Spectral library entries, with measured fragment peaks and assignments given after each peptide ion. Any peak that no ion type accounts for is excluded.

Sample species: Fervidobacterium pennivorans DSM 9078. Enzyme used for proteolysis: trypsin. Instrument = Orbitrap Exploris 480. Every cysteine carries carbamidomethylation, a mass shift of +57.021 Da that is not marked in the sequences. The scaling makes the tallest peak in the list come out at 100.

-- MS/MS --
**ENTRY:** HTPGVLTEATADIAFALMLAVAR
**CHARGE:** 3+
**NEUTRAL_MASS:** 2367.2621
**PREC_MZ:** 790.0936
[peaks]
120.081|100 [Imm-F]
175.119|40 [y1]
239.112|18 [b2]
246.156|11 [y2]
345.222|13 [y3]
414.238|11 [y8-NH3²⁺]
416.263|20 [y4]
504.256|11 [b10²⁺]
529.349|24 [y5]
530.773|12 [b11-H2O²⁺]
597.299|12 [b12²⁺]
660.390|32 [y6]
689.352|18 [b14²⁺]
835.439|13 [b8]
844.507|39 [y8]
906.463|16 [b9]
991.578|56 [y9]
1062.615|49 [y10]
1193.577|46 [b12]
1290.726|15 [y12]
1359.677|12 [b14-H2O]
1361.740|12 [y13]
Confidence in the match: 99%